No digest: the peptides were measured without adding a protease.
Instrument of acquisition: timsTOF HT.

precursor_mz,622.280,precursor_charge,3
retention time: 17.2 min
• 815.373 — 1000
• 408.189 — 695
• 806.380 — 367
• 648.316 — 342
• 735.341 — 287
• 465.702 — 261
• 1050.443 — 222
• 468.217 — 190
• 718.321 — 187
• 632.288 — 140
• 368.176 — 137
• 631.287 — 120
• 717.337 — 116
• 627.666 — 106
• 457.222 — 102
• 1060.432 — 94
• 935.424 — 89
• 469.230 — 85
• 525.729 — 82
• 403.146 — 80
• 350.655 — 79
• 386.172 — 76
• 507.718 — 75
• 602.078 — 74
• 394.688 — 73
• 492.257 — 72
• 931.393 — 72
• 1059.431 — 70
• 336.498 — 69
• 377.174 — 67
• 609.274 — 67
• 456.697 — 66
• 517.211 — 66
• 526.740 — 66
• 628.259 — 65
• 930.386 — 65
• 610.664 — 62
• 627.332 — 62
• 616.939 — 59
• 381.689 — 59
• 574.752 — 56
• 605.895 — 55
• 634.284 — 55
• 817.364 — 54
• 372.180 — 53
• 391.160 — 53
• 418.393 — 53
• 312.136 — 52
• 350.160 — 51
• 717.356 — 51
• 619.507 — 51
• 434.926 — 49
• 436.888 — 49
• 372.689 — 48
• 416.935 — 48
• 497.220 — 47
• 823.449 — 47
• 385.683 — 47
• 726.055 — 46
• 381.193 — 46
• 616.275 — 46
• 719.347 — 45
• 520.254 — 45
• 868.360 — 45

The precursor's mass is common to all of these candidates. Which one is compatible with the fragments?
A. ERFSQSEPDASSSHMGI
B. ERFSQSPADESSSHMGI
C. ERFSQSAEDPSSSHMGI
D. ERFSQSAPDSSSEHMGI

Answer: C, ERFSQSAEDPSSSHMGI.

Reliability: 99%
Peak labels: [(350.655, "y_7-H2O^2"), (368.176, "b_6^2"), (394.688, "b_7-H2O^2"), (403.146, "internal SAED"), (408.189, "y_8^2"), (456.697, "y_9-H2O^2"), (457.222, "y_4"), (465.702, "y_9^2"), (468.217, "b_8^2"), (492.257, "a_4"), (517.211, "b_9-NH3^2"), (520.254, "b_4"), (525.729, "b_9^2"), (616.275, "parent-H2O^3"), (631.287, "y_6"), (648.316, "b_5"), (717.337, "b_6-H2O"), (718.321, "y_7"), (735.341, "b_6"), (806.380, "b_7"), (815.373, "y_8"), (930.386, "y_9"), (931.393, "y_9 M+1"), (935.424, "b_8"), (1050.443, "b_9"), (1059.431, "y_10")]